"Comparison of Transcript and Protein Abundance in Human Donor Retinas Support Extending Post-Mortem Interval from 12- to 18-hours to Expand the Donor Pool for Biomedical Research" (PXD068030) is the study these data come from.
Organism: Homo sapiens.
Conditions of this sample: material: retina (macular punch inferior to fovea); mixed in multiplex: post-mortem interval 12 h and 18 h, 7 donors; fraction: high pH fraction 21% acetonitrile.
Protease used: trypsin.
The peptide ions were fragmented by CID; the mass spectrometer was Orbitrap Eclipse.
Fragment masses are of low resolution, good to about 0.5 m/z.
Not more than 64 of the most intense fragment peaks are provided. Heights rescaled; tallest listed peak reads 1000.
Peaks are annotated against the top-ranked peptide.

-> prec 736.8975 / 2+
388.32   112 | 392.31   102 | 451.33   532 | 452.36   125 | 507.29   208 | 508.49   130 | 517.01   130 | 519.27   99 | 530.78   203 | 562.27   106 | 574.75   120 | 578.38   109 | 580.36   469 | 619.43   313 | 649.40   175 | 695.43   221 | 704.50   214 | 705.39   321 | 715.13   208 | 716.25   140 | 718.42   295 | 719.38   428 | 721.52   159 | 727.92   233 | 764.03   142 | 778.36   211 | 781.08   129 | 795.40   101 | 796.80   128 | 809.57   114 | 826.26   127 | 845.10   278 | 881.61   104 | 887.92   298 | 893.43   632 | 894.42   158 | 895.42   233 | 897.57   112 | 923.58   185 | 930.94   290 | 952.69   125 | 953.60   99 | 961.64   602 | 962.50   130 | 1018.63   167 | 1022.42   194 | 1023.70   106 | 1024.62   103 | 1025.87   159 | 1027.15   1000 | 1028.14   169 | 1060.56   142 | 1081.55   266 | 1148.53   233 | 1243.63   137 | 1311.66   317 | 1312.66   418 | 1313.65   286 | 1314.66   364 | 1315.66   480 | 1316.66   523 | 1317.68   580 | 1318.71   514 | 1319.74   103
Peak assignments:
| m/z | ion |
|---|---|
| 392.31 | b1 |
| 451.33 | y1 |
| 452.36 | y1 isotope |
| 578.38 | b2 |
| 580.36 | y2 |
| 649.40 | b3 |
| 695.43 | y3 |
| 727.92 | precursor-H2O 2+ |
| 778.36 | b4 |
| 893.43 | b5 |
| 894.42 | b5 isotope |
| 895.42 | y5 |
| 1022.42 | b6 |
| 1081.55 | y6 |
Match: [+304.2071]-SWAEDEK[+304.2071]
Certainty: confident, 99%
Modified residues: a TMTpro tag on the N-terminus and a TMTpro tag on K7 | Formula: C53[13C]14H103N11[15N]4O21 | Calculated monoisotopic mass: 1471.7804 Da | Precursor mass error: +0.0 ppm | Matched intensity: 23% | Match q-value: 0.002 | Taxon: Homo sapiens | Order not fixed by the main ion series: none